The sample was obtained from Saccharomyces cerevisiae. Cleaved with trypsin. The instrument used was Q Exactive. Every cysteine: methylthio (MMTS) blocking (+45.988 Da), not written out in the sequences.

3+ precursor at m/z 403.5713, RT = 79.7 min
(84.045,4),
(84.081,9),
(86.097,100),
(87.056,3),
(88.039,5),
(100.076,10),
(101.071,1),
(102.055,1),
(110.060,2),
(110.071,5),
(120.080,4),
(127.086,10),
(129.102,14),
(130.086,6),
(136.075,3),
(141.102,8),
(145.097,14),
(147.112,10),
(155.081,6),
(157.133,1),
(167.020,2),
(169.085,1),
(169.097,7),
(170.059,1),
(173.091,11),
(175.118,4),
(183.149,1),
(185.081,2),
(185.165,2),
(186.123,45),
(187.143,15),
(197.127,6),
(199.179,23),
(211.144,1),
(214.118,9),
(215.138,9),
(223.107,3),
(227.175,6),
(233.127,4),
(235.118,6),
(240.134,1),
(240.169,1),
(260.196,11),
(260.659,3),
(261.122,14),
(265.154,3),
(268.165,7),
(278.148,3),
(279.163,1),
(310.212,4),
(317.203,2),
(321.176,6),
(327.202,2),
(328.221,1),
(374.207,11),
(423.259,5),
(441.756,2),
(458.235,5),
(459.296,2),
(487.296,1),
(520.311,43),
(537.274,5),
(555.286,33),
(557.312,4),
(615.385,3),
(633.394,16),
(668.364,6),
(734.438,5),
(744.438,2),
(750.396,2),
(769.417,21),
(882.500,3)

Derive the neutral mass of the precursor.
The neutral mass is 1207.692 Da, from (m/z − 1.00728) × 3.

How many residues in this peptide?
It contains 11 residues.

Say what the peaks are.
y1: 147.112
y3: 321.176
y4: 458.235
y5: 555.286
y5^2: 278.148
y6: 668.364
y7: 769.417
y8: 882.500
y8^2: 441.756
b2: 214.118
b3: 327.202
y1-18: 129.102
y1-17: 130.086
y5-18: 537.274
b4-17: 423.259
b7-17: 734.438
a1: 87.056
a2: 186.123
internal LP-28: 183.149
internal IT-28: 187.143
internal IT-18: 197.127
internal II-28: 199.179
internal LP: 211.144
internal IT: 215.138
internal II: 227.175
internal PH: 235.118
internal IIT-18: 310.212
internal IIT: 328.221
imm. K-17: 84.081
imm. L/I: 86.097
imm. H: 110.071

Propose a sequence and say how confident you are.
NVIITLPHSSK 99%

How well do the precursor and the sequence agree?
Using the theoretical m/z of 403.5714, one obtains an error of -0.3 ppm.

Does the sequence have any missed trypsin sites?
Missed cleavages: none.

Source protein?
Heme A synthase COX15 (COX15, P40086), residues 458 to 468.

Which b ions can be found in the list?
b2 and b3.